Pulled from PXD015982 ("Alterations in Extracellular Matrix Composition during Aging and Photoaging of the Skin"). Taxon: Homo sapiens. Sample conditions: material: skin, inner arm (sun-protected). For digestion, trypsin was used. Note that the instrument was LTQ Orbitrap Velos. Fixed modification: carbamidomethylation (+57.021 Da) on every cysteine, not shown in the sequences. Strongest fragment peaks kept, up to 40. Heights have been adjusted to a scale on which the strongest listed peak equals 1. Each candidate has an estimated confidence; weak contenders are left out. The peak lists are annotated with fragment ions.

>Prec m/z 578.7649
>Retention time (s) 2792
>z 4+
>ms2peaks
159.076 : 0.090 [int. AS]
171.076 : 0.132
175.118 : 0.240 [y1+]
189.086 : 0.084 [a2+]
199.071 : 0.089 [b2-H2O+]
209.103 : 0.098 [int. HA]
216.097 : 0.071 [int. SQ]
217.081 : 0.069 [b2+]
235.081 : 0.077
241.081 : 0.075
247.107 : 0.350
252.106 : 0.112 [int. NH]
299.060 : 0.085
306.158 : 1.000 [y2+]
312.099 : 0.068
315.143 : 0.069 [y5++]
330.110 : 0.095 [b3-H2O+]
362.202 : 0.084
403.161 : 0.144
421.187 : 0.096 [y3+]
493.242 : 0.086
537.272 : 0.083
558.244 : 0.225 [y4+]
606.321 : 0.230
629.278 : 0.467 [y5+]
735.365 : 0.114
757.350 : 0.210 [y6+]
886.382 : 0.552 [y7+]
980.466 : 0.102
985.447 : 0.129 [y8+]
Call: ESMDTINHASQLVEQAHDMR
Certainty: very likely, 90%
Mods: none | Molecular formula: C93H150N30O35S2 | Monoisotopic mass: 2311.0321 Da | Error: -0.7 ppm | Bonds covered: 9 of 19 | Protein: Laminin subunit alpha-4 (LAMA4, Q16363) | Neutral mass: 2311.030 Da | Stretches of unproven order: E1-S2, M3-L12